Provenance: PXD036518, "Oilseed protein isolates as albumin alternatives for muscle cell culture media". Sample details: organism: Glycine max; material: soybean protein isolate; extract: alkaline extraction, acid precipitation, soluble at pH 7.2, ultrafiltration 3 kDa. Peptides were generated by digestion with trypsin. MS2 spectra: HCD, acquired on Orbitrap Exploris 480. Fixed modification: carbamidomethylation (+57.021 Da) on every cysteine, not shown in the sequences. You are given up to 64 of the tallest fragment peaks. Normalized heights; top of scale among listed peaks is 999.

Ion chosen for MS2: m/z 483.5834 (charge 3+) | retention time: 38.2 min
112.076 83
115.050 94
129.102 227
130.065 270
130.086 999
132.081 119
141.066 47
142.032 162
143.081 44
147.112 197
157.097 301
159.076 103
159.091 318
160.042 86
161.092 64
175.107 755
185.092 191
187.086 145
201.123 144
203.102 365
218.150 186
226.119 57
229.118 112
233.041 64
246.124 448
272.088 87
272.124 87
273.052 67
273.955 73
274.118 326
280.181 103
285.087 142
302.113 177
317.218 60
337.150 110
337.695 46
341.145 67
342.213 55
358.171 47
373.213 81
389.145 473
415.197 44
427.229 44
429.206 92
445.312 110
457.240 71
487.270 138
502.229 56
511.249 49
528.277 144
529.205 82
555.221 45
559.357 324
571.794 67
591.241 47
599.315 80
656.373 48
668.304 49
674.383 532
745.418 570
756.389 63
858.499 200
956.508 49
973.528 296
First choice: TTSWDLAN[+0.9840]NKVAK
Conf.: 99%
PTMs: deamidation on N8; Chemical formula: C63H101N17O22; Precursor error: -1.6 ppm; Cleavages seen: 10 of 12; Protein match: Lectin (LE1, P05046); Species: Glycine max
Labelled peaks:
129.102: y1-18
130.086: y1-17
147.112: y1
159.091: imm(W)
175.107: a2
185.092: b2-18
201.123: y2-17
203.102: b2
218.150: y2
229.118: int DL
246.124: int SW-28
272.124: b3-18
274.118: int SW
280.181: y5^2
302.113: int WD
317.218: y3
337.695: y6^2
342.213: int NKV
358.171: int N[+0.9840]NK
373.213: y7^2
389.145: int SWD
415.197: int WDL
429.206: int AN[+0.9840]NK
445.312: y4
457.240: int N[+0.9840]NKV
487.270: y9^2
502.229: int SWDL
559.357: y5
571.794: y10-17^2
591.241: b5
674.383: y6
745.418: y7
858.499: y8
956.508: y9-17
973.528: y9